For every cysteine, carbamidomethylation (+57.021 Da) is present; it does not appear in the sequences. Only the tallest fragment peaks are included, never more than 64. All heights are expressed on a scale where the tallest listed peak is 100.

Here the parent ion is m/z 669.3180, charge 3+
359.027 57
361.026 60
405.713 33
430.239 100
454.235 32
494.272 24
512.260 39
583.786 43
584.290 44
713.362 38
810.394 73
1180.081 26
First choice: GTHVVSCSVDGPPPADPSAR
Confidence: highly likely
Formula: C83H132N26O30S; Share of listed intensity explained: 53%; Bonds covered: 5 of 19; Protein: Sm protein B (ASPBRDRAFT_44216, A0A1L9UHW6); Residues: 82-101; Neutral mass: 2004.932 Da
Labelled peaks: 430.239 [y4], 713.362 [y7], 810.394 [y8], 405.713 [y8++], 454.235 [y9++], 494.272 [b5]

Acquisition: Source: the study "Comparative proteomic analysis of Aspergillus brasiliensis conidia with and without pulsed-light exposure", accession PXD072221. Source organism: Aspergillus brasiliensis CBS 101740. Experimental condition: strain: CBS 101740; material: conidia; treatment: pulsed light; dose: 1.24 J/cm2. The protease here was trypsin. Recorded on Q Exactive HF.